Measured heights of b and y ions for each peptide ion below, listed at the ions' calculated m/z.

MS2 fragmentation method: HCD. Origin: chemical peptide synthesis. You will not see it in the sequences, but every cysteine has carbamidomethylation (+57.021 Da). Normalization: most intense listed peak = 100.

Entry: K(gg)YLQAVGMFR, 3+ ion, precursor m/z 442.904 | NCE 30
136.074/6 Imm-Y
175.119/16 y1
260.150/2 b3^2
305.163/11 y5^2
322.187/10 y2
324.179/5 b4^2
359.698/1 b5^2
406.208/9 b2
453.228/7 y3
510.249/100 y4
519.293/14 b3
609.318/21 y5
647.351/13 b4
680.355/16 y6
718.388/27 b5
808.413/3 y7

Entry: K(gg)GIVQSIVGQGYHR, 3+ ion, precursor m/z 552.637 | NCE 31
156.593/1 y2^2
175.119/8 y1
266.635/2 y4^2
300.167/3 b2
312.178/4 y2
320.692/3 b5^2
330.664/2 y5^2
359.175/15 y6^2
364.208/9 b6^2
408.709/22 y7^2
413.251/8 b3
420.751/1 b7^2
465.251/3 y8^2
475.241/5 y3
508.767/2 y9^2
512.319/14 b4
532.263/28 y4
572.797/5 y10^2
622.331/4 y11^2
640.378/10 b5
660.321/14 y5
678.873/3 y12^2
707.383/3 y13^2
717.343/100 y6
727.410/46 b6
816.411/68 y7
840.494/27 b7
929.495/4 y8
939.562/3 b8
1016.527/10 y9
1144.586/2 y10

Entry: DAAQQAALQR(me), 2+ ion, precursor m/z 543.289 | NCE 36
187.071/88 b2
189.135/52 y1
258.108/28 b3
317.193/23 y2
386.167/9 b4
430.277/30 y3
485.775/7 y9^2
501.314/55 y4
514.226/2 b5
572.352/100 y5
700.410/93 y6
828.469/33 y7
899.506/14 y8

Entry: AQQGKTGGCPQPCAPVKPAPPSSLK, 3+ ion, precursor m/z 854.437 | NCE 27
147.113/14 y1
200.103/49 b2
328.162/21 b3
347.229/8 y3
385.183/9 b4
444.703/5 b9^2
462.779/10 y9^2
493.230/6 b10^2
513.278/14 b5
531.314/6 y5
557.259/12 b11^2
560.840/25 y11^2
596.358/8 y12^2
614.326/26 b6
628.366/51 y6
671.347/5 b7
685.801/8 b13^2
721.319/8 b14^2
724.900/94 y14^2
728.369/5 b8
796.456/100 y8
837.456/44 y16^2
883.427/9 b17^2
888.399/44 b9
917.471/9 y17^2
924.551/22 y9
945.982/6 y18^2
967.472/16 b19^2
974.493/43 y19^2
1023.620/9 y10
1025.016/82 y20^2
1089.064/5 y21^2
1108.041/8 b22^2
1113.511/61 b11
1117.575/38 y22^2
1120.672/81 y11
1151.557/5 b23^2
1181.604/12 y23^2
1191.710/17 y12
1208.099/9 b24^2
1370.594/5 b13
1441.631/22 b14
1448.793/65 y14
1637.752/5 b16

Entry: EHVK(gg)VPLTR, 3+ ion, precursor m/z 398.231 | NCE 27
175.119/7 y1
243.655/27 y4^2
267.109/10 b2
276.167/8 y2
304.661/3 b4^2
354.195/3 b5^2
366.177/9 b3
389.251/15 y3
486.303/100 y4
585.372/4 y5
608.315/9 b4
707.383/4 b5

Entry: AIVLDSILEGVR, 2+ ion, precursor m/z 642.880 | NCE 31
175.119/25 y1
185.128/89 b2
274.187/3 y2
284.197/67 b3
331.209/21 y3
397.281/5 b4
460.251/20 y4
512.308/2 b5
573.336/39 y5
599.340/5 b6
686.420/15 y6
773.452/49 y7
888.479/100 y8
1001.563/87 y9
1100.631/51 y10

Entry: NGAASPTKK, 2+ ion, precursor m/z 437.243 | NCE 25
147.113/11 y1
172.072/40 b2
243.109/55 b3
275.208/3 y2
280.674/1 y5^2
314.146/13 b4
316.192/3 y6^2
351.711/10 y7^2
376.255/1 y3
380.222/48 y8^2
401.178/3 b5
473.308/23 y4
560.340/41 y5
631.377/100 y6
702.414/32 y7
727.373/3 b8
759.436/20 y8